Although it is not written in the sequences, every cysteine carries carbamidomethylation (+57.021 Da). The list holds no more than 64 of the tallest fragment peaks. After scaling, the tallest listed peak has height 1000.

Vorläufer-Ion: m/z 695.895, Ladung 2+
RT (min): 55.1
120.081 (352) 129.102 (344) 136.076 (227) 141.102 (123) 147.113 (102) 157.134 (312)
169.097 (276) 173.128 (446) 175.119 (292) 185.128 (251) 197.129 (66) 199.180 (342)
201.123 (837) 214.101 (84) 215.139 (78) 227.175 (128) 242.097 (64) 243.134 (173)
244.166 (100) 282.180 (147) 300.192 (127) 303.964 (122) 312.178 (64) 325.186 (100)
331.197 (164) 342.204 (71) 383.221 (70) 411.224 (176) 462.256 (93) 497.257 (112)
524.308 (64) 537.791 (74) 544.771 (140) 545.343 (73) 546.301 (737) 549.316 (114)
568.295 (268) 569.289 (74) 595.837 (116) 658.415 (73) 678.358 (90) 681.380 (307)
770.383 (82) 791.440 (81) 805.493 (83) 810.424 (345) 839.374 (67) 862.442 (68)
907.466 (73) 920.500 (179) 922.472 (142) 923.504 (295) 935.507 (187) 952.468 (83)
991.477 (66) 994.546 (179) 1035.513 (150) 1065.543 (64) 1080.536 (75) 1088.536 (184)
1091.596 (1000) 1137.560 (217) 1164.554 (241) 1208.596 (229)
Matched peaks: 141.102 -> internal PA-CO; 157.134 -> internal AL-CO; 169.097 -> internal PA; 173.128 -> a2; 175.119 -> y1; 185.128 -> internal AL; 197.129 -> internal VP; 201.123 -> b2; 215.139 -> internal LE-CO; 243.134 -> internal LE; 282.180 -> b3-H2O; 300.192 -> b3; 312.178 -> y2; 411.224 -> internal PALE; 462.256 -> y8++; 497.257 -> y4; 524.308 -> internal PALEI; 537.791 -> y10-NH3++; 546.301 -> y10++; 568.295 -> y5; 595.837 -> y11++; 681.380 -> y6; 810.424 -> y7; 923.504 -> y8; 994.546 -> y9; 1091.596 -> y10
Possible identities:
#1 SIVPALEIANAHR, firm, 99%
Calculated mass: 1389.7728 Da | Explained intensity: 58% | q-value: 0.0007 | From protein: 60 kDa heat shock protein, mitochondrial (HSPD1, P10809) | Organism: Homo sapiens | Observed mass: 1389.775 Da | Order taken from the database: S1-I2, N10-A11

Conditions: The biological source of the sample is Homo sapiens. Conditions of this sample: run type: blank. Proteolysis was carried out with trypsin. MS2 spectra: HCD, acquired on Q Exactive HF.